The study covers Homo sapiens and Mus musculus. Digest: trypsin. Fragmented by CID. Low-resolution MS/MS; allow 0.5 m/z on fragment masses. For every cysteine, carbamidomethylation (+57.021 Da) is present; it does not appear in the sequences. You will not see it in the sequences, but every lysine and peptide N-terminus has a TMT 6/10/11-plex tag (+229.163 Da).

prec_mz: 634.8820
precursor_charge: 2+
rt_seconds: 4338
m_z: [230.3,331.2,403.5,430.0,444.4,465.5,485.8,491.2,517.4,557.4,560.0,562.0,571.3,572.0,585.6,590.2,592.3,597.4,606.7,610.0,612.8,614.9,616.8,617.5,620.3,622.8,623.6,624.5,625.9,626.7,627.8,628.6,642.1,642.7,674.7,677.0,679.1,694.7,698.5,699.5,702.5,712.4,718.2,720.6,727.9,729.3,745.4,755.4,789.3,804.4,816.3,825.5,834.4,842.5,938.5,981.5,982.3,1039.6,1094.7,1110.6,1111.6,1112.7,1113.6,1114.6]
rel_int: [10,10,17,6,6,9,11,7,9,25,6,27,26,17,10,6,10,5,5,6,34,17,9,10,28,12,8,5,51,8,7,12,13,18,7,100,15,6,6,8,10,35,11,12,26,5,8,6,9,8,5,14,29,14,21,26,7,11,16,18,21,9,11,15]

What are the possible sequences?
TLLYNFIR (prob. 99%)

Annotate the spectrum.
331.2 b1 | 444.4 b2 | 557.4 b3 | 625.9 parent-H2O^2 | 702.5 b4-H2O | 712.4 y5 | 825.5 y6 | 834.4 b5 | 938.5 y7 | 981.5 b6 | 1094.7 b7